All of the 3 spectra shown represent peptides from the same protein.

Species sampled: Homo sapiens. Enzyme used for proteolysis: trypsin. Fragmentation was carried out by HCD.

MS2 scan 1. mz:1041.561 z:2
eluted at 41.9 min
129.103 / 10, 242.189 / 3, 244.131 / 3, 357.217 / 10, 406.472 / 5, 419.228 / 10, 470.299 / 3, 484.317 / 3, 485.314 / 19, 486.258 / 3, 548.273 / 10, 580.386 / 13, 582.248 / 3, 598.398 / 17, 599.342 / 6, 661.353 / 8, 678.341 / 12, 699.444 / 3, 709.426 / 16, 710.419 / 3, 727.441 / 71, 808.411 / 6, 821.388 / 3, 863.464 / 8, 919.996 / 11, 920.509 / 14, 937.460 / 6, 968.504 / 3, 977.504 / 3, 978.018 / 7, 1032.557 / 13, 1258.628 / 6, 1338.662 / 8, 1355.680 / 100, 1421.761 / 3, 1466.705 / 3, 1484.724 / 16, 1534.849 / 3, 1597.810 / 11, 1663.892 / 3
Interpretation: KDLKLEPPEEEIIEGNTK (confidence 99%)
Peak annotations: 419.228 = y(4), 548.273 = y(5), 661.353 = y(6), 1258.628 = y(11), 1355.680 = y(12), 678.341 = y(12)++, 1484.724 = y(13), 1597.810 = y(14), 863.464 = y(15)++, 919.996 = y(16)++, 977.504 = y(17)++, 244.131 = b(2), 357.217 = b(3), 485.314 = b(4), 598.398 = b(5), 727.441 = b(6), 1421.761 = b(12), 1534.849 = b(13), 1663.892 = b(14), 968.504 = b(17)++, 129.103 = y(1)-H2O, 1338.662 = y(12)-NH3, 1466.705 = y(13)-H2O, 580.386 = b(5)-H2O, 709.426 = b(6)-H2O, 710.419 = b(6)-NH3, 699.444 = a(6), 1032.557 = parent-H2O++, 242.189 = int LK, 470.299 = int DLKL, 484.317 = int LKLE, 582.248 = int PPEEE

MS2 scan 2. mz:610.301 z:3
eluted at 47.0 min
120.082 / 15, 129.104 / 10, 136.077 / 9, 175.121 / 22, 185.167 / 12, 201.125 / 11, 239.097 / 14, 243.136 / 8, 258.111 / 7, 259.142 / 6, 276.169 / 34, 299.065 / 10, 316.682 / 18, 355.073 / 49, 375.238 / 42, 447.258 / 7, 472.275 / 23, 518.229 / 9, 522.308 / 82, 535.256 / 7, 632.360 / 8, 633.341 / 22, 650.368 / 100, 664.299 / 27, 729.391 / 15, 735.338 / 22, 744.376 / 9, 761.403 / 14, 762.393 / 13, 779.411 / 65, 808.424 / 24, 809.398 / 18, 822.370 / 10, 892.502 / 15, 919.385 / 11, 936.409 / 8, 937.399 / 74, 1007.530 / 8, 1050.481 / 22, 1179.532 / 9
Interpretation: KDYQEASN[+0.9840]LEQFVTR (confidence 99%)
Peak annotations: 175.121 = y(1), 276.169 = y(2), 375.238 = y(3), 522.308 = y(4), 650.368 = y(5), 779.411 = y(6), 892.502 = y(7), 1007.530 = y(8), 535.256 = b(4), 664.299 = b(5), 735.338 = b(6), 822.370 = b(7), 937.399 = b(8), 1050.481 = b(9), 1179.532 = b(10), 259.142 = y(2)-NH3, 632.360 = y(5)-H2O, 633.341 = y(5)-NH3, 316.682 = y(5)-H2O++, 761.403 = y(6)-H2O, 518.229 = b(4)-NH3, 919.385 = b(8)-H2O, 201.125 = int VT, 243.136 = int LE, 258.111 = int QE, 120.082 = imm F, 136.077 = imm Y

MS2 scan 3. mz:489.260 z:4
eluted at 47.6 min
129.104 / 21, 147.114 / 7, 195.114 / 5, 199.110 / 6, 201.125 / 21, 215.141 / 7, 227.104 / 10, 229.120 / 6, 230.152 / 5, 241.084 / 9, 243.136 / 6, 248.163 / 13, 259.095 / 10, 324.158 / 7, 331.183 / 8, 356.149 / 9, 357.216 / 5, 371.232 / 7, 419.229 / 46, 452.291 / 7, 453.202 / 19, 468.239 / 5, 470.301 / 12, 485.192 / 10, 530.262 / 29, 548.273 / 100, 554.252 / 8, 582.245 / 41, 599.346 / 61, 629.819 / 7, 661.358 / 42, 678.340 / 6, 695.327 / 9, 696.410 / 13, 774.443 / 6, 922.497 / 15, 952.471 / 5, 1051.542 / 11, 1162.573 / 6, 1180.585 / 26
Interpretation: DLKLEPPEEEIIEGNTK (confidence 99%)
Peak annotations: 147.114 = y(1), 248.163 = y(2), 419.229 = y(4), 548.273 = y(5), 661.358 = y(6), 331.183 = y(6)++, 774.443 = y(7), 629.819 = y(11)++, 678.340 = y(12)++, 229.120 = b(2), 357.216 = b(3), 470.301 = b(4), 599.346 = b(5), 922.497 = b(8), 1051.542 = b(9), 1180.585 = b(10), 129.104 = y(1)-H2O, 230.152 = y(2)-H2O, 530.262 = y(5)-H2O, 452.291 = b(4)-H2O, 1162.573 = b(10)-H2O, 201.125 = a(2), 195.114 = int PP, 199.110 = int EP-CO, 215.141 = int LE-CO, 227.104 = int EP, 241.084 = int EE-H2O, 243.136 = int LE, 259.095 = int EE, 324.158 = int EPP, 356.149 = int PEE, 371.232 = int KLE, 453.202 = int EPPE, 485.192 = int PEEE, 582.245 = int PPEEE, 695.327 = int PPEEEI

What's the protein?
N-terminal EF-hand calcium-binding protein 1 (NECAB1, Q8N987).

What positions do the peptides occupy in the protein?
KDYQEASNLEQFVTR (119-133), KDLKLEPPEEEIIEGNTK (231-248), DLKLEPPEEEIIEGNTK (232-248).

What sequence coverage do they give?
33 of 351 residues covered (9%).